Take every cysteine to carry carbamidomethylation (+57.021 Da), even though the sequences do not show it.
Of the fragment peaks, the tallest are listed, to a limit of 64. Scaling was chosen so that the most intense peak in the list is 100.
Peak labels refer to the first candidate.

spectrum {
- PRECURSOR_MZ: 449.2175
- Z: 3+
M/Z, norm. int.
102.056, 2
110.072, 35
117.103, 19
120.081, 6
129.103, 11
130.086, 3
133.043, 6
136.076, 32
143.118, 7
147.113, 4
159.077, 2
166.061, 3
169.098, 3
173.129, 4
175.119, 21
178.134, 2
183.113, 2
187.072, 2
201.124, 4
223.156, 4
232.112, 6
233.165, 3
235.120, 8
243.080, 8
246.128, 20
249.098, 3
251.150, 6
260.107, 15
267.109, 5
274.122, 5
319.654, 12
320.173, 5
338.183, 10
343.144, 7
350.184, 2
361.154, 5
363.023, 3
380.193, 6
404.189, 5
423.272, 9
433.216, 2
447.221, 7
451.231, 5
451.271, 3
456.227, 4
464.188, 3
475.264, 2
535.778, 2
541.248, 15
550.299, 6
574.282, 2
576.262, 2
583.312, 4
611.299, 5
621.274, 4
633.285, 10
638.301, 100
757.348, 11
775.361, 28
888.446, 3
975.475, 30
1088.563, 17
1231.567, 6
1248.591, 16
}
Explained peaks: 147.113 y1 | 447.221 y4 | 576.262 y5 | 633.285 y6 | 267.109 b2 | 380.193 b3 | 451.231 b4 | 550.299 b5 | 129.103 y1-H2O | 130.086 y1-NH3 | 249.098 b2-H2O | 433.216 b4-H2O | 102.056 a1 | 110.072 imm. H | 136.076 imm. Y
Sequence: EHIAVYGEGNEK (99%)
PTMs: none
Elemental formula: C58H88N16O21
Calculated mass: 1344.6310 Da
Precursor error: -0.2 ppm
Explained intensity: 22%
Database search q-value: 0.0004
Measured neutral mass: 1344.631 Da

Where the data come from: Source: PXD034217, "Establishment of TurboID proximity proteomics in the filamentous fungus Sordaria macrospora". The material is from Sordaria macrospora. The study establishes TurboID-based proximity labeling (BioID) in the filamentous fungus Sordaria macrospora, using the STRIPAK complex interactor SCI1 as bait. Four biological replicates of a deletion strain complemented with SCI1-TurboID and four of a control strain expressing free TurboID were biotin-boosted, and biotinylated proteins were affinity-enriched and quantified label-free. Conditions of this sample: material: mycelium; medium: Sordaria Westergaard's medium with 50 nM biotin and 40 mg/L arginine; time: 4 days growth; treatment: biotin boost 10 µM, 30 min; extract: biotin affinity purification (Strep-Tactin). Proteolysis: trypsin. Acquired on Q Exactive HF. Processing: isotope clusters collapsed and converted to charge 1; other peaks left as measured.